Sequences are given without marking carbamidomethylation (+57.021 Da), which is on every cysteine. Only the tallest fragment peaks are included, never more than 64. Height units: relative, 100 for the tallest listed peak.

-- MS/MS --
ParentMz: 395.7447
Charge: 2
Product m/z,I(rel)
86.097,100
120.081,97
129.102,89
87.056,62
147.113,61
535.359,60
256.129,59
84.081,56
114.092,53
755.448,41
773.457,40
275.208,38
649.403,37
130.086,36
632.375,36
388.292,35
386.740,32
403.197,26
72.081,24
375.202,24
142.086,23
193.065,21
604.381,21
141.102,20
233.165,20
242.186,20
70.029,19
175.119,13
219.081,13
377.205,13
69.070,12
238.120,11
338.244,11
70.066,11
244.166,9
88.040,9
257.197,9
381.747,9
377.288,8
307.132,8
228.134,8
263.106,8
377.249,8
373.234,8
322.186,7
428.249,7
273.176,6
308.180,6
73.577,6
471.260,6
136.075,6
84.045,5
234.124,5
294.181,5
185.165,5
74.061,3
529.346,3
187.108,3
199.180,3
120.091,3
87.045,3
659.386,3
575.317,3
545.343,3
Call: (fo)-LGGLFKK, about even, 40%; or (fo)-IGGIFKK, about even, 40%; or (fo)-LGGFLKK, less likely, 10%
Observed mass: 789.475 Da
Ion assignments for the leading candidate:
ion	m/z
immonium L/I	86.097
immonium F	120.081
y1-H2O	129.102
y1	147.113
y4	535.359
b3	256.129
immonium K-NH3	84.081
a1	114.092
y2	275.208
y6	649.403
y1-NH3	130.086
y6-NH3	632.375
precursor-H2O++	386.740
internal GGLF	375.202
b1	142.086
b3-H2O	238.120
y2-H2O	257.197
a3	228.134

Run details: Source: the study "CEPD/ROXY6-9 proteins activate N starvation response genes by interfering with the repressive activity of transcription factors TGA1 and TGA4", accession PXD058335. organism=Arabidopsis thaliana. The sample: strain: Col-0; material: root; treatment: biotin 150 µM, 1 h; extract: streptavidin pull-down of biotinylated proteins. The peptides come from proteins digested with trypsin. Instrument = Q Exactive HF. Fragments with a clear isotope pattern were recalculated as singly charged ions.